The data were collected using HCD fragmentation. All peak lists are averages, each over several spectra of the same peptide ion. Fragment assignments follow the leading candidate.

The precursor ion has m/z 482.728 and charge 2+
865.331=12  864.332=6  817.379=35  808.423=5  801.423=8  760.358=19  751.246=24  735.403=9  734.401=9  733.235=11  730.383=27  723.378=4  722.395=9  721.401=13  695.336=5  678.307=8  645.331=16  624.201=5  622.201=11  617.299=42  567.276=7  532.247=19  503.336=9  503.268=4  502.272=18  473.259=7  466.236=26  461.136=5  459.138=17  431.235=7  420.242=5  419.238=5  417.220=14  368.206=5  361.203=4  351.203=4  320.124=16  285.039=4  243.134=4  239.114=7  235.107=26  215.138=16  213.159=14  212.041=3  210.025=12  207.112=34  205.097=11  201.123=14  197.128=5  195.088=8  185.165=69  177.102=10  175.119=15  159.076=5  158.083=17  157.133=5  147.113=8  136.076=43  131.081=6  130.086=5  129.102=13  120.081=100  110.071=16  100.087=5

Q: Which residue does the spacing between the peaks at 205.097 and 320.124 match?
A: Gap of 115.027 observed, consistent with residue mass 115.027 for aspartate (D).

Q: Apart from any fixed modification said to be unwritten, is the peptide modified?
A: No, there is none to report.

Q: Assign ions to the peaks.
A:
y1: 175.119
y3: 417.220
y4: 532.247
y5: 645.331
y6: 760.358
y7: 817.379
b2: 205.097
b3: 320.124
a2: 177.102
imm. F: 120.081

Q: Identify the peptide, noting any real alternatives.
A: {"FGDLDQNR": 0.99}

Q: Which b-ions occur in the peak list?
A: b2 and b3.

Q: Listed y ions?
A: y1, y3, y4, y5, y6 and y7.

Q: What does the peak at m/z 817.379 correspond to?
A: Ion: y7. m/z: 817.379. Corresponds to the last 7 residues (GDLDQNR), charge 1+.

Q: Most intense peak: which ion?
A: m/z 120.081 is imm. F: the immonium ion of phenylalanine.